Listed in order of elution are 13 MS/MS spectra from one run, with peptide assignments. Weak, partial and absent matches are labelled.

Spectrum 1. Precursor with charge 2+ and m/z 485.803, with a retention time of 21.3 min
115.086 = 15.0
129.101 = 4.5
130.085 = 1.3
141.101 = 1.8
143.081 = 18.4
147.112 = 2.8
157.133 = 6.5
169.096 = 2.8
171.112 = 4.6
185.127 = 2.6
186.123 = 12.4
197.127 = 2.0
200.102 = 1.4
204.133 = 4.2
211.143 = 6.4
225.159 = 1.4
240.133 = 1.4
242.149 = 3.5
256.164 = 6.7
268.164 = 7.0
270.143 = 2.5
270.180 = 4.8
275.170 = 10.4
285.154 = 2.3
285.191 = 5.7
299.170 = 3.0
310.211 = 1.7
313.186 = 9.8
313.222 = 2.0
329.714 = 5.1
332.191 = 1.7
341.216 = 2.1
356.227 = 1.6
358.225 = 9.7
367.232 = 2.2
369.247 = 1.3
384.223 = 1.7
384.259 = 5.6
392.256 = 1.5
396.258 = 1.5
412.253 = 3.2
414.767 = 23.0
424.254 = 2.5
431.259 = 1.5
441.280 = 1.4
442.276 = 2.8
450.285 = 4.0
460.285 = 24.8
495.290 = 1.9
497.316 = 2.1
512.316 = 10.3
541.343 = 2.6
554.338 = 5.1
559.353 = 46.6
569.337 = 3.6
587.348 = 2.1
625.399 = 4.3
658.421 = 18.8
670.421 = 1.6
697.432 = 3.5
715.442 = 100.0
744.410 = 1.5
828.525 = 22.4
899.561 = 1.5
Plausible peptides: {"AALGVVK[Carbamidomethyl]AGK": "75%", "something unlisted": "25%"}
Peak identities: 147.11 -> y1, 204.13 -> y2, 275.17 -> y3, 460.29 -> y4, 559.35 -> y5, 658.42 -> y6, 329.71 -> y6^2, 715.44 -> y7, 358.23 -> y7^2, 828.53 -> y8, 414.77 -> y8^2, 899.56 -> y9, 450.29 -> y9^2, 143.08 -> b2, 256.16 -> b3, 313.19 -> b4, 412.25 -> b5, 129.10 -> y1-18, 130.09 -> y1-17, 186.12 -> y2-18, 442.28 -> y4-18, 115.09 -> a2, 285.19 -> a4, 384.26 -> a5, 157.13 -> internal AL-28, 171.11 -> internal LG, 185.13 -> internal AL, 242.15 -> internal ALG, 270.18 -> internal LGV, 341.22 -> internal ALGV, 356.23 -> internal VK[Carbamidomethyl]A, 369.25 -> internal LGVV, 441.28 -> internal GVVK[Carbamidomethyl]

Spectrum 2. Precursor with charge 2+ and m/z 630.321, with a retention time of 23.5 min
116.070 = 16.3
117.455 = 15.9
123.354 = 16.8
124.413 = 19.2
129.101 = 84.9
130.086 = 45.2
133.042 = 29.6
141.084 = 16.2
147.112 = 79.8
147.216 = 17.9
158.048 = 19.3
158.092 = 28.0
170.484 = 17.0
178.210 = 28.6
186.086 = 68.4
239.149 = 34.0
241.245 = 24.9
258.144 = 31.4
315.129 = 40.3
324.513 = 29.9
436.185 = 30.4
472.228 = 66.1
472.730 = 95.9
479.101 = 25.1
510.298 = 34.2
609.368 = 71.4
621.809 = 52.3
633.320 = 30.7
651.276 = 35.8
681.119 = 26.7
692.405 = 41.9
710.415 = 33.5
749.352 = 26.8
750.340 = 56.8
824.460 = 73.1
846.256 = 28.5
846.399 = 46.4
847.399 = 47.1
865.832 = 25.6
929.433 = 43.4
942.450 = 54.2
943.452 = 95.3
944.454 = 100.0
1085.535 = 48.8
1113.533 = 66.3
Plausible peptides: {"[Delta:H(2)C(2)]-VRDIVTNC[Carbamidomethyl]EK": "50%", "something unlisted": "50%"}
Peak identities: 147.11 -> y1, 436.19 -> y3, 651.28 -> y5, 750.34 -> y6, 510.30 -> b4, 609.37 -> b5, 710.42 -> b6, 824.46 -> b7, 1113.53 -> b9, 129.10 -> y1-18, 130.09 -> y1-17, 258.14 -> y2-18, 846.40 -> y7-17, 692.41 -> b6-18, 1085.54 -> a9, 621.81 -> precursor-17^2, 133.04 -> imm. C(cam), 847.40 -> y7-17 13C

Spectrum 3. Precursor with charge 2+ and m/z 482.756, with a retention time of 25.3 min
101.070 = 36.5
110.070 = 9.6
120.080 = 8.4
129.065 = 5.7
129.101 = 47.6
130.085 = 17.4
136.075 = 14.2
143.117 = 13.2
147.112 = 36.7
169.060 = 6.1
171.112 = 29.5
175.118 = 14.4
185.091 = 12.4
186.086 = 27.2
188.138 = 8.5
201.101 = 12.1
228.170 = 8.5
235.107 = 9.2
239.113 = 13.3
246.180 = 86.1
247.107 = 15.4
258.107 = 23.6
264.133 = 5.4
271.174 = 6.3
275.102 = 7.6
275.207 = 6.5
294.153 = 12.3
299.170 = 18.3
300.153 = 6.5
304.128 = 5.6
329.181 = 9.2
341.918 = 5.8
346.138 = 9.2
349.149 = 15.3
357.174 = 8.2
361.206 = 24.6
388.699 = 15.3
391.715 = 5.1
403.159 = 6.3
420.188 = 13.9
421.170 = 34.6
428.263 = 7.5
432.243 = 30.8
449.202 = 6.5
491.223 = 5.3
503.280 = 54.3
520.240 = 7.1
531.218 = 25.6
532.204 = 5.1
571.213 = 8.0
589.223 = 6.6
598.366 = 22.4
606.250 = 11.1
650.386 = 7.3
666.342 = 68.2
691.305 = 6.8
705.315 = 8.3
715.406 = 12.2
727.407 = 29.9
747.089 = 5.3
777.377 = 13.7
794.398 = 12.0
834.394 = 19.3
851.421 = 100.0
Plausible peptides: {"IGQYAADVK": "99%"}
Peak identities: 147.11 -> y1, 246.18 -> y2, 361.21 -> y3, 432.24 -> y4, 503.28 -> y5, 666.34 -> y6, 794.40 -> y7, 851.42 -> y8, 171.11 -> b2, 299.17 -> b3, 129.10 -> y1-18, 130.09 -> y1-17, 228.17 -> y2-18, 777.38 -> y7-17, 388.70 -> y7-18^2, 834.39 -> y8-17, 143.12 -> a2, 271.17 -> a3, 186.09 -> internal GQ, 235.11 -> internal YA, 258.11 -> internal AAD, 349.15 -> internal GQY, 357.17 -> internal AADV, 420.19 -> internal GQYA, 421.17 -> internal YAAD, 101.07 -> imm. Q, 136.08 -> imm. Y

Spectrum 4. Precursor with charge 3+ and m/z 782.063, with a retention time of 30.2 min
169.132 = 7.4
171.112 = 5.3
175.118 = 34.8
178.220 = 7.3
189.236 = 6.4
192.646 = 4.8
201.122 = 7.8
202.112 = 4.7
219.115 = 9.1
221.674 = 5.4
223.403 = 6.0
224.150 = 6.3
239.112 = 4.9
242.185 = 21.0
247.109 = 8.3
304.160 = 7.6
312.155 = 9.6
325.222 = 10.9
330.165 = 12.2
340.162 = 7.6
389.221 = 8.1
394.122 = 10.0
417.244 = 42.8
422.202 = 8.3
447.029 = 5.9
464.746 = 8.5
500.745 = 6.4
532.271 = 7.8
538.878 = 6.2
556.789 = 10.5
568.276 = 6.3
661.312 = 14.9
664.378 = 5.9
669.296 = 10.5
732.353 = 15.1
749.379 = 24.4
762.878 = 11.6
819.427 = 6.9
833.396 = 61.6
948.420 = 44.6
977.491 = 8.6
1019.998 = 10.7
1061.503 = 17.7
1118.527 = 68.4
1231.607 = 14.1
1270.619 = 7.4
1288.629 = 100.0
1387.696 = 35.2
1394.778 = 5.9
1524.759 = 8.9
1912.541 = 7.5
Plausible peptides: {"IKM[Oxidation]VETTHVGIGIDTAEDLER with an M+1 precursor": "99%"}
Peak identities: 175.12 -> y1, 304.16 -> y2, 417.24 -> y3, 532.27 -> y4, 661.31 -> y5, 732.35 -> y6, 833.40 -> y7, 948.42 -> y8, 1061.50 -> y9, 1118.53 -> y10, 1231.61 -> y11, 1288.63 -> y12, 1387.70 -> y13, 1524.76 -> y14, 762.88 -> y14^2, 242.19 -> b2, 389.22 -> b3, 819.43 -> b7, 556.79 -> b10^2, 1270.62 -> y12-18, 325.22 -> b3-64, 171.11 -> internal GI, 219.12 -> internal M[Oxidation]V-28, 239.11 -> internal TH, 247.11 -> internal M[Oxidation]V, 312.16 -> internal VET-18, 330.17 -> internal VET, 340.16 -> internal TTH

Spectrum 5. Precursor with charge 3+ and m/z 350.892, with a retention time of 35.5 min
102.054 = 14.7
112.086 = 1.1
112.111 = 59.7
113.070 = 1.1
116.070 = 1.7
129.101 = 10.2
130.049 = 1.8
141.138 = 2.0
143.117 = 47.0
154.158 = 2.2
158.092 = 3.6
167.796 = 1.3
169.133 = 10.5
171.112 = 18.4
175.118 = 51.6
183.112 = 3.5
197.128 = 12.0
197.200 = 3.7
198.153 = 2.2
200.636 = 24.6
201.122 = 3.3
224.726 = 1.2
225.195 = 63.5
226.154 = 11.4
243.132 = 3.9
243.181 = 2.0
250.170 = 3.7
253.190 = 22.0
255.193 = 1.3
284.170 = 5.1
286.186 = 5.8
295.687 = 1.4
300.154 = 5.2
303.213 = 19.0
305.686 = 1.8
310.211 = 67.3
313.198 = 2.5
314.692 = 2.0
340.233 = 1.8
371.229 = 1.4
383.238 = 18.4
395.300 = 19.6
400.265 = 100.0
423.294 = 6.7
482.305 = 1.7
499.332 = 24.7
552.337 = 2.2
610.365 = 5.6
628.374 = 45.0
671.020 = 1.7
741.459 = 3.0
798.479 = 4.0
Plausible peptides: {"[Delta:H(2)C(2)]-LLGIEVPKR": "90%"}
Peak identities: 175.12 -> y1, 303.21 -> y2, 400.27 -> y3, 200.64 -> y3^2, 499.33 -> y4, 250.17 -> y4^2, 628.37 -> y5, 314.69 -> y5^2, 741.46 -> y6, 371.23 -> y6^2, 798.48 -> y7, 253.19 -> b2, 310.21 -> b3, 423.29 -> b4, 552.34 -> b5, 158.09 -> y1-17, 286.19 -> y2-17, 383.24 -> y3-17, 482.31 -> y4-17, 610.37 -> y5-18, 305.69 -> y5-18^2, 112.11 -> a1, 225.20 -> a2, 395.30 -> a4, 143.12 -> internal LG-28, 169.13 -> internal VP-28, 171.11 -> internal LG, 197.13 -> internal VP, 226.15 -> internal PK, 243.13 -> internal IE, 300.15 -> internal GIE, 102.05 -> imm. E, 112.09 -> imm. R-17

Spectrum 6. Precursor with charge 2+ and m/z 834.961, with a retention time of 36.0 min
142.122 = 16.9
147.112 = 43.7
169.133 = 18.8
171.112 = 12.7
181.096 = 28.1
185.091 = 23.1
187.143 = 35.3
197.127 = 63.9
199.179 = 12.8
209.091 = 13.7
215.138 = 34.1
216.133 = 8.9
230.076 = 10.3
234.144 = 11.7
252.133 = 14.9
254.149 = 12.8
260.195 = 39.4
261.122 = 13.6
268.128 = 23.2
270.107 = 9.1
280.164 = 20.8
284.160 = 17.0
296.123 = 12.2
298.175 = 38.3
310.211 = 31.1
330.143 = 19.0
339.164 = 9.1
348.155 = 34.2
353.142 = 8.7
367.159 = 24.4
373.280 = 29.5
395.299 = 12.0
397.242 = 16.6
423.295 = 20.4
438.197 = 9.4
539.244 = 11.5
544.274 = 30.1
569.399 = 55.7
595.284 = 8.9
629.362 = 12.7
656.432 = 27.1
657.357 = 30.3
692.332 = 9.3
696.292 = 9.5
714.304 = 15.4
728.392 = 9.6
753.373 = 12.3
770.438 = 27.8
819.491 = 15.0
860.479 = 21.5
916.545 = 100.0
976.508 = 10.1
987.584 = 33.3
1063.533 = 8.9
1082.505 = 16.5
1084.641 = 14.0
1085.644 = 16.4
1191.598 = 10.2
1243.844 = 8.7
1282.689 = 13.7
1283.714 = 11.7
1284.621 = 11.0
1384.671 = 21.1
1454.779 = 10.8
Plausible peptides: {"ITT[Dehydrated]ADTPAPYSPVLLK": "35%", "ITTAD[Dehydrated]TPAPYSPVLLK": "30%", "ITTADT[Dehydrated]PAPYSPVLLK": "20%", "something unlisted": "15%"}
The fragments leave the site open.
Peak identities for the first candidate: 147.11 -> y1, 260.20 -> y2, 373.28 -> y3, 569.40 -> y5, 656.43 -> y6, 819.49 -> y7, 916.55 -> y8, 987.58 -> y9, 1084.64 -> y10, 1454.78 -> y14, 215.14 -> b2, 298.18 -> b3, 753.37 -> b8, 1282.69 -> y12-18, 197.13 -> b2-18, 280.16 -> b3-18, 1082.51 -> b11-18, 187.14 -> a2, 185.09 -> internal TT[Dehydrated], 261.12 -> internal PY, 270.11 -> internal T[Dehydrated]AD, 284.16 -> internal SPV, 310.21 -> internal PVL, 330.14 -> internal PYS-18, 348.16 -> internal PYS, 397.24 -> internal SPVL, 423.30 -> internal PVLL, 544.27 -> internal PYSPV, 657.36 -> internal PYSPVL, 1085.64 -> y10 13C

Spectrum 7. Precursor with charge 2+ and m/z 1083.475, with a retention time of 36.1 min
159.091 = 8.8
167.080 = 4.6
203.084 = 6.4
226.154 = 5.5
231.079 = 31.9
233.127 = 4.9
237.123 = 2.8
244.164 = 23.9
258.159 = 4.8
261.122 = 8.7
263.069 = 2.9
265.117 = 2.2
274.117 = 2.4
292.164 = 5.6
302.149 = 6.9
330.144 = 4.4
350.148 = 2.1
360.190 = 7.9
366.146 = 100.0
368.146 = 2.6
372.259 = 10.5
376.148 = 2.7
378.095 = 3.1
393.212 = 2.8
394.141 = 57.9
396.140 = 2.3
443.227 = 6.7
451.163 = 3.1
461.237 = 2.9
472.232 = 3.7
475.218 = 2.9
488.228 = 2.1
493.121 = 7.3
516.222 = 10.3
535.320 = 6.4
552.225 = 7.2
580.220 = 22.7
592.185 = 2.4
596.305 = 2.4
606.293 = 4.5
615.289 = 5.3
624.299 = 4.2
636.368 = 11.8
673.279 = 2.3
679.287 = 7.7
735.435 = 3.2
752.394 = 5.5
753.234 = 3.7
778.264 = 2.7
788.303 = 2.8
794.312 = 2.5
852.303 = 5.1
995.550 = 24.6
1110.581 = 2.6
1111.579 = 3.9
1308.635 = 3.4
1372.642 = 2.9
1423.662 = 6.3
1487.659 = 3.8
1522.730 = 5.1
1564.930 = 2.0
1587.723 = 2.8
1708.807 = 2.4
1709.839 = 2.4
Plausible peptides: {"[Acetyl]-MGYWVDM[Oxidation]DDPYVTYKPK": "90%"}
Peak identities: 244.16 -> y2, 372.26 -> y3, 535.32 -> y4, 636.37 -> y5, 735.44 -> y6, 995.55 -> y8, 1110.58 -> y9, 1372.64 -> y11, 1487.66 -> y12, 231.08 -> b2, 394.14 -> b3, 580.22 -> b4, 679.29 -> b5, 794.31 -> b6, 226.15 -> y2-18, 1308.64 -> y11-64, 1423.66 -> y12-64, 1522.73 -> y13-64, 1708.81 -> y14-64, 203.08 -> a2, 366.15 -> a3, 552.23 -> a4, 233.13 -> internal PY-28, 237.12 -> internal TY-28, 261.12 -> internal PY, 263.07 -> internal DM[Oxidation], 265.12 -> internal TY, 292.16 -> internal YK, 350.15 -> internal YW, 360.19 -> internal PYV, 376.15 -> internal DPY, 378.10 -> internal DM[Oxidation]D, 393.21 -> internal TYK, 461.24 -> internal PYVT, 475.22 -> internal DPYV, 493.12 -> internal DM[Oxidation]DD, 624.30 -> internal PYVTY, 752.39 -> internal PYVTYK, 159.09 -> imm. W

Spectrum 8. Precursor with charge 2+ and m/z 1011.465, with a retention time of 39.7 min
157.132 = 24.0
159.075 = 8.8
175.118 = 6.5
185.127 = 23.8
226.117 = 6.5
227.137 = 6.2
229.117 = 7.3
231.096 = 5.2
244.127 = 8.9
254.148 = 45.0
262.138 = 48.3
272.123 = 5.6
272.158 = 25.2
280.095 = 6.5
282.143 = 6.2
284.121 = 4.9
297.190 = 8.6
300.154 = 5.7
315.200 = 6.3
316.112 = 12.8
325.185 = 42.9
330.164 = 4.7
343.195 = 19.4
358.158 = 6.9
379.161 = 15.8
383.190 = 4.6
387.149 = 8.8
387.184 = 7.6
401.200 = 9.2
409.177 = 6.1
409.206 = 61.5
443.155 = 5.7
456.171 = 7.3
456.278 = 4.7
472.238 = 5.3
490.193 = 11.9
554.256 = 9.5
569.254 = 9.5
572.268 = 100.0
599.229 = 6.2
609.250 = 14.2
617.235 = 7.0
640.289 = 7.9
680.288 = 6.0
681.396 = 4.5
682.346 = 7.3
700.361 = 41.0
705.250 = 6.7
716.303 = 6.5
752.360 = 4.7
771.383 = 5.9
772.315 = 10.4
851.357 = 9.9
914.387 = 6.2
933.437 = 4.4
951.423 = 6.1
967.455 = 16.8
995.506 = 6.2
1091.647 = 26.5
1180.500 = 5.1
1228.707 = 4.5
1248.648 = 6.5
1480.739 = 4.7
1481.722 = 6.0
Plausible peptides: {"ALSAIDEAATEVC[Trioxidation]KYFDK": "90%"}
Peak identities: 262.14 -> y2, 409.21 -> y3, 572.27 -> y4, 700.36 -> y5, 851.36 -> y6, 1180.50 -> y9, 185.13 -> b2, 272.16 -> b3, 343.20 -> b4, 456.28 -> b5, 771.38 -> b8, 244.13 -> y2-18, 554.26 -> y4-18, 254.15 -> b3-18, 325.19 -> b4-18, 157.13 -> a2, 315.20 -> a4, 159.08 -> internal SA, 229.12 -> internal ID, 231.10 -> internal TE, 272.12 -> internal EAA, 280.10 -> internal C[Trioxidation]K, 300.15 -> internal AID, 316.11 -> internal DEA, 330.16 -> internal TEV, 358.16 -> internal IDE, 379.16 -> internal VC[Trioxidation]K, 387.15 -> internal DEAA, 387.18 -> internal SAID, 401.20 -> internal ATEV, 443.16 -> internal C[Trioxidation]KY

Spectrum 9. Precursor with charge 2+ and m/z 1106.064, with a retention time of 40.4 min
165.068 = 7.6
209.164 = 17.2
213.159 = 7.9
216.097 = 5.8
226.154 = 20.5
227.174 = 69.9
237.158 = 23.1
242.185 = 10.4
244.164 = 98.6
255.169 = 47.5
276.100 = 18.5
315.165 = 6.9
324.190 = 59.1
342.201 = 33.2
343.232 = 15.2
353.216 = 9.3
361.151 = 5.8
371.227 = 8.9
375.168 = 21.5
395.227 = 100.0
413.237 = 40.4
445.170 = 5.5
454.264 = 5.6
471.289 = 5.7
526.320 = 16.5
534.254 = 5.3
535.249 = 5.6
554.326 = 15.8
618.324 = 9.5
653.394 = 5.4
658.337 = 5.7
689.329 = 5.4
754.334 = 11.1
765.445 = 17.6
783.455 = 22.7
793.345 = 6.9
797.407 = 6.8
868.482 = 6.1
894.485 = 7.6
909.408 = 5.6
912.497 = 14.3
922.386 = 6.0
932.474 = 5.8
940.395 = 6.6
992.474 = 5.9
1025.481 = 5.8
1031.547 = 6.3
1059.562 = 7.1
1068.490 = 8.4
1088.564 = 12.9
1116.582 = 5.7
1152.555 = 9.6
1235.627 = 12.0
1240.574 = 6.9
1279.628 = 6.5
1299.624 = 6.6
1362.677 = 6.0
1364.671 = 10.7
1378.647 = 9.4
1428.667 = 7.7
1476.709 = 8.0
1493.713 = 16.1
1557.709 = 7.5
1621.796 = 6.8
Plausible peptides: {"[Acetyl]-VISALKEEFGYTNVM[Oxidation]QVPK": "90%"}
Peak identities: 244.16 -> y2, 343.23 -> y3, 471.29 -> y4, 618.32 -> y5, 932.47 -> y8, 1152.56 -> y10, 1299.62 -> y11, 1428.67 -> y12, 1557.71 -> y13, 255.17 -> b2, 342.20 -> b3, 413.24 -> b4, 526.32 -> b5, 783.46 -> b7, 912.50 -> b8, 1059.56 -> b9, 1116.58 -> b10, 797.41 -> b14^2, 226.15 -> y2-18, 454.26 -> y4-17, 554.33 -> y5-64, 653.39 -> y6-64, 868.48 -> y8-64, 1031.55 -> y9-64, 1088.56 -> y10-64, 1235.63 -> y11-64, 1364.67 -> y12-64, 1493.71 -> y13-64, 237.16 -> b2-18, 324.19 -> b3-18, 395.23 -> b4-18, 765.45 -> b7-18, 894.49 -> b8-18, 1362.68 -> b12-18, 1476.71 -> b13-18, 227.17 -> a2, 216.10 -> internal TN, 242.19 -> internal LK, 276.10 -> internal M[Oxidation]Q, 315.17 -> internal TNV, 353.22 -> internal LKE-18, 361.15 -> internal NVM[Oxidation], 371.23 -> internal LKE, 375.17 -> internal VM[Oxidation]Q, 534.25 -> internal KEEF

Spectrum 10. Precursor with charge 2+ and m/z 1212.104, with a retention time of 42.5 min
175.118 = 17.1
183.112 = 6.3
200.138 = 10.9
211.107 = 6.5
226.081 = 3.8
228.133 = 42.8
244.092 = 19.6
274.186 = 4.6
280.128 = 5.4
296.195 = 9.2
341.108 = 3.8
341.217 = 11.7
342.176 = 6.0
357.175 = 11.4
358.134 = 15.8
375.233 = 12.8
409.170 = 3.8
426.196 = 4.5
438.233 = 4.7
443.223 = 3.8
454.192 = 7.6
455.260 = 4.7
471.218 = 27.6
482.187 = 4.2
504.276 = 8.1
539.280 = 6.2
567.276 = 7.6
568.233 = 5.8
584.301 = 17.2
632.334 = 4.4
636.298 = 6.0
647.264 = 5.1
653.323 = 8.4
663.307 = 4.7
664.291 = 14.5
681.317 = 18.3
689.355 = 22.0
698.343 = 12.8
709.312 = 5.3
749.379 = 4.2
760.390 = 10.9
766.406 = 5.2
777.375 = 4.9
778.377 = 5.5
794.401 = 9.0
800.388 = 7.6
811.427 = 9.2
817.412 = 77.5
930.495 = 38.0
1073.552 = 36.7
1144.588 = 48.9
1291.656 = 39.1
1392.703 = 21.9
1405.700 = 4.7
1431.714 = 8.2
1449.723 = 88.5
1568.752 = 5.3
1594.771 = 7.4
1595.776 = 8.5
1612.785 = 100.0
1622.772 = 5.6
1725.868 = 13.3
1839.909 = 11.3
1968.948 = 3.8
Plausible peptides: {"INLNENIYGTFAE[Methyl]IGAGQETVR": "90%"}
Peak identities: 175.12 -> y1, 274.19 -> y2, 375.23 -> y3, 504.28 -> y4, 632.33 -> y5, 689.36 -> y6, 760.39 -> y7, 817.41 -> y8, 930.50 -> y9, 1073.55 -> y10, 1144.59 -> y11, 1291.66 -> y12, 1392.70 -> y13, 1449.72 -> y14, 1612.79 -> y15, 1725.87 -> y16, 1839.91 -> y17, 1968.95 -> y18, 228.13 -> b2, 341.22 -> b3, 455.26 -> b4, 584.30 -> b5, 698.34 -> b6, 811.43 -> b7, 800.39 -> y8-17, 1431.71 -> y14-18, 1594.77 -> y15-18, 211.11 -> b2-17, 438.23 -> b4-17, 567.28 -> b5-17, 681.32 -> b6-17, 794.40 -> b7-17, 200.14 -> a2, 226.08 -> internal NE-18, 244.09 -> internal NE, 342.18 -> internal NLN, 357.18 -> internal LNE, 358.13 -> internal NEN, 471.22 -> internal NLNE, 1595.78 -> y15-18 13C

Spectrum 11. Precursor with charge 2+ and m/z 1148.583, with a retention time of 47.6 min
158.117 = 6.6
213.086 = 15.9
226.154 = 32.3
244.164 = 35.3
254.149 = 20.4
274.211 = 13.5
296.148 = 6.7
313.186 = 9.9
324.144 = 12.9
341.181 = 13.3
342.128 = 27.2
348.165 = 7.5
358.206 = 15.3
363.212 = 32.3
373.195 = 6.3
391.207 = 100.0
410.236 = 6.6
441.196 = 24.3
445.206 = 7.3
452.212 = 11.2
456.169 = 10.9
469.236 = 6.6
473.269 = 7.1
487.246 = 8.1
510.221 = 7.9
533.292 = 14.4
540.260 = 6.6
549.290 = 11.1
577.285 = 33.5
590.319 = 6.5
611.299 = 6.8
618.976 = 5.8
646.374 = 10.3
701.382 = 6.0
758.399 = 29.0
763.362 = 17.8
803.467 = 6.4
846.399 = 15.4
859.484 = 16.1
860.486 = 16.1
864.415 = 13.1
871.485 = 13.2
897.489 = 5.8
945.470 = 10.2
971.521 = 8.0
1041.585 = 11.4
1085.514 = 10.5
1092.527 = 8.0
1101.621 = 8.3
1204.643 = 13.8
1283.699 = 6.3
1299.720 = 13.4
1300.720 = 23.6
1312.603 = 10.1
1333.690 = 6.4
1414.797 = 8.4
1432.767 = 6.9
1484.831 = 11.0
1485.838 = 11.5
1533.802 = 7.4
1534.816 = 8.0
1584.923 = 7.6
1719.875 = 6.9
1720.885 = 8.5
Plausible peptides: {"[Delta:H(2)C(2)]-NLHWWTVEYGLIGTIENPK": "90%"}
Peak identities: 244.16 -> y2, 358.21 -> y3, 487.25 -> y4, 701.38 -> y6, 758.40 -> y7, 871.49 -> y8, 1041.59 -> y10, 1204.64 -> y11, 1333.69 -> y12, 1432.77 -> y13, 1533.80 -> y14, 1719.88 -> y15, 254.15 -> b2, 391.21 -> b3, 577.29 -> b4, 763.36 -> b5, 864.42 -> b6, 1092.53 -> b8, 1312.60 -> b10, 341.18 -> y3-17, 469.24 -> y4-18, 373.20 -> b3-18, 846.40 -> b6-18, 945.47 -> b7-18, 226.15 -> a2, 363.21 -> a3, 549.29 -> a4, 296.15 -> internal HW-28, 324.14 -> internal HW, 510.22 -> internal HWW, 1534.82 -> y14 13C, 1720.89 -> y15 13C

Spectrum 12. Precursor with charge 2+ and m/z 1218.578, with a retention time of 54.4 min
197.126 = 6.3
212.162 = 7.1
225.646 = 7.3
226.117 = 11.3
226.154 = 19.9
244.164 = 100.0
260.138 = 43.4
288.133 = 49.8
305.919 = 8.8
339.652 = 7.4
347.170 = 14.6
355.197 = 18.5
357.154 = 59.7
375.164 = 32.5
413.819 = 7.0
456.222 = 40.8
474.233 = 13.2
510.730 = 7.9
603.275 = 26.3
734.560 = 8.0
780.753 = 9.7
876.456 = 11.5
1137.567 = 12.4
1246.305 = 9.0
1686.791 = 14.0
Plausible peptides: {"[Delta:H(2)C(2)]-NFSVEFSYDLANFTSTTLEPK": "40%", "something unlisted": "60%"}
Peak identities: 244.16 -> y2, 876.46 -> y8, 1137.57 -> y10, 288.13 -> b2, 375.16 -> b3, 474.23 -> b4, 603.28 -> b5, 226.15 -> y2-18, 355.20 -> y3-18, 357.15 -> b3-18, 456.22 -> b4-18, 260.14 -> a2, 347.17 -> a3

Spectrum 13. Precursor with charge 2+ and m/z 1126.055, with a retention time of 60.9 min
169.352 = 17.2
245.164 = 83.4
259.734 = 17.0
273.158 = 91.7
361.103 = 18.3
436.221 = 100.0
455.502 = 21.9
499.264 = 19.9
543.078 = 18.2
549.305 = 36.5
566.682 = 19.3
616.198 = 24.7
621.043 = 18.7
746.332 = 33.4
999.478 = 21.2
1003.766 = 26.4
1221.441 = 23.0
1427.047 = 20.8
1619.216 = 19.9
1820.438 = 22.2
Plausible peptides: {"[Delta:H(2)C(2)]-FVYLVQELDGTLTSFSYDK": "40%", "something unlisted": "60%"}
Peak identities: 746.33 -> y6, 273.16 -> b2, 436.22 -> b3, 549.31 -> b4, 245.16 -> a2

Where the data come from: The sample comes from Flavobacterium johnsoniae UW101. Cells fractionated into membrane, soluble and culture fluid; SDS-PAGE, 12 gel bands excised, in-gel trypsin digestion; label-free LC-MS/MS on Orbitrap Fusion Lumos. The proteins underwent trypsin digestion. Which instrument? Orbitrap Fusion Lumos.